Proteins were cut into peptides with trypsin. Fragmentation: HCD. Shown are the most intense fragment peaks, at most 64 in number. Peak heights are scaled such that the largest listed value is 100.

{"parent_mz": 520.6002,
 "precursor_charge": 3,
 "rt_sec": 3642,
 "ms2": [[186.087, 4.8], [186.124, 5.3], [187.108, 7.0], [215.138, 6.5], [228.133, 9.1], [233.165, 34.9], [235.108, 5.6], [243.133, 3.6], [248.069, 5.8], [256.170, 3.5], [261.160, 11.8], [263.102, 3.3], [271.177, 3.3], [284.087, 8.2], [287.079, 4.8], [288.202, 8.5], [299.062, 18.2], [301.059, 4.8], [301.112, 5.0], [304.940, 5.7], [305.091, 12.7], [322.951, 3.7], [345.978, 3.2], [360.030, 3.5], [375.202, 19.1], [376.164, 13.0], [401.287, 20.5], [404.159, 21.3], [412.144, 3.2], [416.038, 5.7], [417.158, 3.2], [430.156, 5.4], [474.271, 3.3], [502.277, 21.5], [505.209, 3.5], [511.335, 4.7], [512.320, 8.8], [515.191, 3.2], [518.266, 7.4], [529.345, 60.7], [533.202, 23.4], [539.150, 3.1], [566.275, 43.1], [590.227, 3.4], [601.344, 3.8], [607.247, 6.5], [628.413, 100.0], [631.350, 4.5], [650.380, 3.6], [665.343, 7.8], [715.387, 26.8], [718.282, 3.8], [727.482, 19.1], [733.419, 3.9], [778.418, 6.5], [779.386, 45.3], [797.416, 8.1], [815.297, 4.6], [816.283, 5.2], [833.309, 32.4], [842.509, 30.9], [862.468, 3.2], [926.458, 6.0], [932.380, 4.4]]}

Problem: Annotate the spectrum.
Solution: 628.413 is y(5); 529.345 is y(4); 833.309 is b(8); 842.509 is y(7); 533.202 is b(5); 404.159 is b(4); 401.287 is y(3); 727.482 is y(6); 376.164 is a(4); 305.091 is b(3); 228.133 is internal VQ; 512.320 is y(4)-NH3; 288.202 is y(2); 248.069 is b(2); 430.156 is internal EGQD; 816.283 is b(8)-NH3; 301.112 is internal GQD; 186.087 is internal GQ; 287.079 is b(3)-H2O; 511.335 is y(4)-H2O; 815.297 is b(8)-H2O; 932.380 is b(9); 718.282 is b(7); 505.209 is a(5); 590.227 is b(6); 271.177 is y(2)-NH3; 515.191 is b(5)-H2O

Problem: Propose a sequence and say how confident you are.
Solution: C(cam)SGVEGQDVVQLLR (0.99)

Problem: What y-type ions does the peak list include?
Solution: y2, y3, y4, y5, y6 and y7.

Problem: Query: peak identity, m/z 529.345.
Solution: It is y(4) at m/z 529.345: the last 4 residues (QLLR), charge 1+.

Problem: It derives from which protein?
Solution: Hexokinase-3 (HK3, P52790), residues 190 to 203.